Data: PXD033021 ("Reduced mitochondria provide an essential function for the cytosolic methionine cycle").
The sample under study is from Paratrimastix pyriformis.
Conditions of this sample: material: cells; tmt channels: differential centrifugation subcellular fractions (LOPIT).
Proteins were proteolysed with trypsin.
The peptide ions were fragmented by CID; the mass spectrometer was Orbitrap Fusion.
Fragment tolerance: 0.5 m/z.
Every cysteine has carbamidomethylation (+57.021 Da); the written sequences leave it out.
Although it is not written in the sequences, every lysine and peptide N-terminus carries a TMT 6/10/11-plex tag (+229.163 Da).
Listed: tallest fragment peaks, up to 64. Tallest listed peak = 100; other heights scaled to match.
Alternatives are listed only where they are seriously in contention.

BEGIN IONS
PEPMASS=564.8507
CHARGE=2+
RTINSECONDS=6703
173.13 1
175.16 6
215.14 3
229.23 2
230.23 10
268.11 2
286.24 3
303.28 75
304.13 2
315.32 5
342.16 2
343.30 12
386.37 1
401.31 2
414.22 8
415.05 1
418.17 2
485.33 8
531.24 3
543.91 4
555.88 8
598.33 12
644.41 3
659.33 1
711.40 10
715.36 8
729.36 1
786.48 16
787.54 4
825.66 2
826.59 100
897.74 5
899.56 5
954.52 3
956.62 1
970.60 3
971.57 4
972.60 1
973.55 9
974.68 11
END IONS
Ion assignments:
y1 175.16
y2-NH3 215.14
y3-NH3 286.24
y3 303.28
a1 315.32
b1 343.30
b2 414.22
b2 M+1 415.05
y4 418.17
b3 485.33
y5 531.24
p-H2O++ 555.88
b4 598.33
y6 644.41
b5 711.40
y7 715.36
y8 786.48
y8 M+1 787.54
b6 826.59
b7 897.74
b8 954.52
Shortlist:
#1 LAALLDAGR: confident
Formula: C47[13C]4H90N13[15N]O14
Theoretical neutral mass: 1127.6865 Da
Error: +0.3 ppm
Share of listed intensity explained: 82%
Bonds covered: 8 of 8
Organism: Paratrimastix pyriformis
Neutral mass: 1127.687 Da
Order taken from the database: none